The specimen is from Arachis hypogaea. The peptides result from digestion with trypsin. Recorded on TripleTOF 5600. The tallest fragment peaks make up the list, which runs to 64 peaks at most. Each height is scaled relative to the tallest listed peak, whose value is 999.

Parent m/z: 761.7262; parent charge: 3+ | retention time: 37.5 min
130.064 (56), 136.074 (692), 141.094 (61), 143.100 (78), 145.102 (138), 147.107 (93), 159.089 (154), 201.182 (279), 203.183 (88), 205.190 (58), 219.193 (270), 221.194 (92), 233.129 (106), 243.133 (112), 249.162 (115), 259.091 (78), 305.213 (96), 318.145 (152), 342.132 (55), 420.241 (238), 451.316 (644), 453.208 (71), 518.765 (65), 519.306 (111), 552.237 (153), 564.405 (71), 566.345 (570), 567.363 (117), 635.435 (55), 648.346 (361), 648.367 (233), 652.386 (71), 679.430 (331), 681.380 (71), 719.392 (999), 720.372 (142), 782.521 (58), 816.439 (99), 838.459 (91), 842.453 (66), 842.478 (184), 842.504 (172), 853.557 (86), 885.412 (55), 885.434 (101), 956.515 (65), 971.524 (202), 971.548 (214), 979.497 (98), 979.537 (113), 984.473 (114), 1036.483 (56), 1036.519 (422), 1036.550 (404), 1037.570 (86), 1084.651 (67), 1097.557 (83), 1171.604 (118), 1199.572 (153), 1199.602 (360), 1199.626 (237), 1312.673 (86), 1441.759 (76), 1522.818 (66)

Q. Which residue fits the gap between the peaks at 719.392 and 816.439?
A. It works out to 97.047, which fits proline (P) (residue mass 97.053).

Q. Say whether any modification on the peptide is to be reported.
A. Yes, modified as follows: an iTRAQ 8-plex tag on the N-terminus and an iTRAQ 8-plex tag on K14.

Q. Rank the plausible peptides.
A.
1) [iTRAQ8plex]-DVEAPYGYIEYLDK[iTRAQ8plex] 99%

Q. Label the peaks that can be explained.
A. immonium Y (136.074), int. IE (243.133), intact tag (305.213), int. PYG (318.145), b1 (420.241), y1 (451.316), b2 (519.306), y2 (566.345), b3 (648.346), y3 (679.430), b4 (719.392), b5 (816.439), y4 (842.504), y5 (971.524), b6 (979.497), b7 (1036.519), b8 (1199.602), b9 (1312.673)

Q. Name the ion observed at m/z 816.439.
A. m/z 816.439 is identified as b5, representing the first 5 residues (DVEAP), charge 1+.

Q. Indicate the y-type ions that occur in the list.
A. y1, y2, y3, y4 and y5.

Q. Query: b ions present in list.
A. b1, b2, b3, b4, b5, b6, b7, b8 and b9.